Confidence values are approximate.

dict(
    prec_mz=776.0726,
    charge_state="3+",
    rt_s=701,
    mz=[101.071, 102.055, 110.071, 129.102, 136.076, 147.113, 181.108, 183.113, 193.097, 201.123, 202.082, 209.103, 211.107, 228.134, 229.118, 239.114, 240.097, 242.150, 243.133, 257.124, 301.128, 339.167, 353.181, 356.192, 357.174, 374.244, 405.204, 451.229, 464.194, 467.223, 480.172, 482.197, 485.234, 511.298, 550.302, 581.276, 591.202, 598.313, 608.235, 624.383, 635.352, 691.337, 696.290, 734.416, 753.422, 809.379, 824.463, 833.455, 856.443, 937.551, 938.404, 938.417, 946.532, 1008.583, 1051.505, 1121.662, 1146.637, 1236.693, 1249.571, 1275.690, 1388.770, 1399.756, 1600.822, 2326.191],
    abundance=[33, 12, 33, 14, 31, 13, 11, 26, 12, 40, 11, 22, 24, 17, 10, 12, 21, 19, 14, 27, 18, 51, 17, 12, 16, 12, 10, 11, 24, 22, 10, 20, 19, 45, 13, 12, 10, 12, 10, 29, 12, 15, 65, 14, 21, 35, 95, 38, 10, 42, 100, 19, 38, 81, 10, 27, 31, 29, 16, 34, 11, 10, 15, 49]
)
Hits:
  EVQQIQSNYDIAIAELHVQK (confident, 99%)
Calculated monoisotopic mass: 2325.1965 Da; Error: -0.2 ppm; Intensity explained: 58%; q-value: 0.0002; Residues the ladder does not order: E1-V2, S7-N8, V18-Q19
Matched peaks: y7 (824.46), y9 (1008.58), b3-H2O (339.17), precursor (2326.19), y4 (511.30), y8 (937.55), a2 (201.12), immonium Q (101.07), immonium H (110.07), immonium Y (136.08), y11 (1236.69), y5 (624.38), int QQ (257.12), y10 (1121.66), b2-H2O (211.11), b4-H2O (467.22), y6 (753.42), int QI (242.15), b4 (485.23), int VQ (228.13), b3 (357.17), y14 (1600.82), int EL (243.13), y1-H2O (129.10), y1 (147.11), b5 (598.31), y3 (374.24), int VQQ (356.19), a1 (102.06), int AELH (451.23), int SN (202.08), y12 (1399.76), y15-NH3++ (856.44), int SNYD (480.17), b2 (229.12)

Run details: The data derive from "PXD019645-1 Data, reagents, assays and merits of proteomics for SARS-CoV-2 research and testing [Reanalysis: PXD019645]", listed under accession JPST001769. The digesting enzyme was trypsin. Mass spectrometer: Orbitrap Fusion Lumos.